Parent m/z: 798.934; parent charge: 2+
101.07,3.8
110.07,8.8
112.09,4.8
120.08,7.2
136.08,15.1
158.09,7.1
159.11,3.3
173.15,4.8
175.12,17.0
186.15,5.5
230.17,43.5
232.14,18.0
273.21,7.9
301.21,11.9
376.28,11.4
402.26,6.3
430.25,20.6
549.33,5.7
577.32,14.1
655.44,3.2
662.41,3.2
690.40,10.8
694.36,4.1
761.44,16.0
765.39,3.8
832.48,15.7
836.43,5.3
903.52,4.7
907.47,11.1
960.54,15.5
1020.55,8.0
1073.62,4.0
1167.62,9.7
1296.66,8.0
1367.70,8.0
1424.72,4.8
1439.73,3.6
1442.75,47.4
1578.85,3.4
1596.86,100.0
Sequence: [+229.1629]-AEFIAAAGLYEGR
Estimated confidence: 0.99
Mods: a TMT 6/10/11-plex tag on the N-terminus; Theoretical neutral mass: 1595.8510 Da; Species: Cupriavidus necator; Order not fixed by the main ion series: Y10-E11
Labelled peaks: 112.09 = immonium R-NH3; 120.08 = immonium F; 136.08 = immonium Y; 158.09 = y1-NH3; 175.12 = y1; 230.17 = intact tag; 232.14 = y2; 273.21 = a1; 301.21 = b1; 402.26 = a2; 430.25 = b2; 549.33 = a3; 577.32 = b3; 662.41 = a4; 690.40 = b4; 694.36 = y6; 761.44 = b5; 765.39 = y7; 832.48 = b6; 836.43 = y8; 903.52 = b7; 907.47 = y9; 960.54 = b8; 1020.55 = y10; 1073.62 = b9; 1167.62 = y11; 1296.66 = y12; 1596.86 = p

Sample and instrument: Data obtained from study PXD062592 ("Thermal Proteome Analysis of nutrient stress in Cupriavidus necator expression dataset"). This one is from Cupriavidus necator H16. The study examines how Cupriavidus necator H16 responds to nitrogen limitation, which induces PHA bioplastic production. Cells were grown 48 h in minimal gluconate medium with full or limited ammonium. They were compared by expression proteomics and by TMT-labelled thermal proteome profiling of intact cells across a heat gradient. Experimental condition: strain: H16; material: cells. Peptides were generated by digestion with trypsin. The data come from Q Exactive. Fragment peaks have been charge-reduced to 1+ wherever their charge could be determined.